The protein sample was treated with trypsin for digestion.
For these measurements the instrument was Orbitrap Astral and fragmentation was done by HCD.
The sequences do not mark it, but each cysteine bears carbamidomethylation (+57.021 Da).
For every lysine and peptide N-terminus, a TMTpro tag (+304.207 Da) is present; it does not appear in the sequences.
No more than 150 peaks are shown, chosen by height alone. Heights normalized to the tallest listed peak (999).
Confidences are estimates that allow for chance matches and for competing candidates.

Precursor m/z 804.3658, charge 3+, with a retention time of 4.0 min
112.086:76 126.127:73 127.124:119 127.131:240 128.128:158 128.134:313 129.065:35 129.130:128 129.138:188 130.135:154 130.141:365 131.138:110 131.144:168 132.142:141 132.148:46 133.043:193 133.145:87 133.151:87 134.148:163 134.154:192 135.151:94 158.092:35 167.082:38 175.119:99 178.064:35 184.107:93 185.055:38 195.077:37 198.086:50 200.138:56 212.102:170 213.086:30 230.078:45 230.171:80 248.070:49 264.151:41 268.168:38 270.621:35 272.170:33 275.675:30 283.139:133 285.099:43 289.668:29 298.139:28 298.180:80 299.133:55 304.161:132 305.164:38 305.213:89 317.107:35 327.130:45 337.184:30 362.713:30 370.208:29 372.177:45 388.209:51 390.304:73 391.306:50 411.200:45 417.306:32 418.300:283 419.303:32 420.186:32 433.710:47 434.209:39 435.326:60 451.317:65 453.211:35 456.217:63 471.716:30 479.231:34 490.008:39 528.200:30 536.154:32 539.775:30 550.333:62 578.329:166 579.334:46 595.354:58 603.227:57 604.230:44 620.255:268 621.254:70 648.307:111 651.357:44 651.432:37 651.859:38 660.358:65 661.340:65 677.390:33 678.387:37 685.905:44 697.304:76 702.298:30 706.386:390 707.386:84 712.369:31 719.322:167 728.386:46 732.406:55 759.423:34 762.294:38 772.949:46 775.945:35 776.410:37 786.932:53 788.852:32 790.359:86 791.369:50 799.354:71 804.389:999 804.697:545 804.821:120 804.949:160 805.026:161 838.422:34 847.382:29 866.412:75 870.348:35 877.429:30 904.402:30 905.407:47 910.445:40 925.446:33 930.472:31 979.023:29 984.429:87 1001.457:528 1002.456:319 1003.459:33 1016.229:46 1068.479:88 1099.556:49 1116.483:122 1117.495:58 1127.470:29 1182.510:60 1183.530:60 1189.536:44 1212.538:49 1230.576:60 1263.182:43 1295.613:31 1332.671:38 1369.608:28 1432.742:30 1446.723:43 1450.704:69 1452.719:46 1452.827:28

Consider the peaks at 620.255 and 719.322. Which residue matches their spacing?
A difference of 99.067 is observed; it matches valine (V), residue mass 99.068.

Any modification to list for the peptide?
The answer is no.

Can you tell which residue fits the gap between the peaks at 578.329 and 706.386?
Gap 128.057: glutamine (Q), residue mass 128.059.

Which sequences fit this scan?
LCQCSDNIDPNAVGNCNR (99%)

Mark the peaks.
[(112.09, "immonium R-17"), (126.13, "reporter ion"), (127.12, "reporter ion"), (127.13, "reporter ion"), (128.13, "reporter ion"), (128.13, "reporter ion"), (129.13, "reporter ion"), (129.14, "reporter ion"), (130.14, "reporter ion"), (130.14, "reporter ion"), (131.14, "reporter ion"), (131.14, "reporter ion"), (132.14, "reporter ion"), (132.15, "reporter ion"), (133.04, "immonium C(cam)"), (133.15, "reporter ion"), (133.15, "reporter ion"), (134.15, "reporter ion"), (134.15, "reporter ion"), (135.15, "reporter ion"), (158.09, "y1-17"), (175.12, "y1"), (184.11, "int. PN-28"), (212.10, "int. PN"), (213.09, "int. DP"), (230.08, "int. DN"), (248.07, "int. CS"), (283.14, "int. PNA"), (305.21, "whole tag"), (317.11, "int. SDN"), (327.13, "int. DPN"), (390.30, "a1"), (418.30, "b1"), (419.30, "b1 iso1"), (536.15, "int. CQCS"), (550.33, "a2"), (578.33, "b2"), (579.33, "b2 iso1"), (603.23, "y5-17"), (604.23, "y5-17 iso1"), (620.26, "y5"), (621.25, "y5 iso1"), (678.39, "a3"), (702.30, "y6-17"), (706.39, "b3"), (707.39, "b3 iso1"), (719.32, "y6"), (790.36, "y7"), (791.37, "y7 iso1"), (838.42, "a4"), (866.41, "b4"), (904.40, "y8"), (984.43, "y9-17"), (1001.46, "y9"), (1002.46, "y9 iso1"), (1003.46, "y9 iso2"), (1068.48, "b6"), (1116.48, "y10"), (1117.50, "y10 iso1"), (1182.51, "b7"), (1212.54, "y11-17"), (1295.61, "b8")]

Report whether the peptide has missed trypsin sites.
Zero.

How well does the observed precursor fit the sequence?
Taking 804.3656 as the calculated m/z, the error equals +0.3 ppm.